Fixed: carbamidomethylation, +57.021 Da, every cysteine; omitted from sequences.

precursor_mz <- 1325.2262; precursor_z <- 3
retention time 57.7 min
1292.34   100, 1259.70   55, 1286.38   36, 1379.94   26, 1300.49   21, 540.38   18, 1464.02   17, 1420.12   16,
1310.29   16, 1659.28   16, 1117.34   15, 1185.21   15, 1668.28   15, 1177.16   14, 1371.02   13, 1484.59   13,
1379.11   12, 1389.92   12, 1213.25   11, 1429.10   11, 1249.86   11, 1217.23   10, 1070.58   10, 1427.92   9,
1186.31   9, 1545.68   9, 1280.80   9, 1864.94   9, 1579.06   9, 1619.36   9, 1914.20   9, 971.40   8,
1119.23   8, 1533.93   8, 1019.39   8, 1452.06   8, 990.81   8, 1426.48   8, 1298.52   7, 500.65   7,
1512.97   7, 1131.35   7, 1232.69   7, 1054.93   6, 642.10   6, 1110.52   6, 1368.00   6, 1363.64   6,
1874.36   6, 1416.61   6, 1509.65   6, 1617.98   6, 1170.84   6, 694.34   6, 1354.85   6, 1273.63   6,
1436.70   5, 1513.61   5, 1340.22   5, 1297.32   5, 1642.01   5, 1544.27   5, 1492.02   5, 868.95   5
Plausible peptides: {"FTVDLDS[Phospho]DEDFSGLDEKDEDEDFLPLDAT[Phospho]PPKAK": 0.55, "FT[Phospho]VDLDSDEDFSGLDEKDEDEDFLPLDAT[Phospho]PPKAK": 0.35}
Too few site-determining ions to place the modification firmly.
Protein: DNA topoisomerase 2-alpha (Top2a, Q01320)
Protein's organism: Mus musculus
Annotated peaks for the first candidate:
y5 540.38
y7-H3PO4 694.34
y17^2+ 990.81
y10-H3PO4 1019.39
b19-H3PO4^2+ or y19-H3PO4^2+ 1070.58
y10 1117.34
y20^2+ or b20^2+ 1177.16
b10 1217.23
b22-H3PO4^2+ 1249.86
p-H3PO4^3+ 1292.34
y24^2+ 1379.11
b24-H3PO4^2+ 1379.94
b24-H2O^2+ 1420.12
b24^2+ 1429.10
y25^2+ 1436.70
y26-H3PO4^2+ 1452.06
y26-H2O^2+ 1492.02
y27-H3PO4^2+ 1509.65
b26^2+ 1533.93
b28-H2O^2+ 1617.98
y28^2+ 1642.01
y33-H3PO4^2+ or b33-H3PO4^2+ 1864.94
b33^2+ or y33^2+ 1914.20

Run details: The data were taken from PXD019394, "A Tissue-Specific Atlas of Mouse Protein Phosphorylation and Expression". Organism: Mus musculus. Experimental condition: run type: fraction series; material: testis; extract: phosphopeptides, SCX-IMAC enrichment; fraction: 9. Peptides were produced with trypsin as the protease. Fragmentation by CID; spectra measured on LTQ Orbitrap. MS2 resolution: low (0.5 m/z tolerance).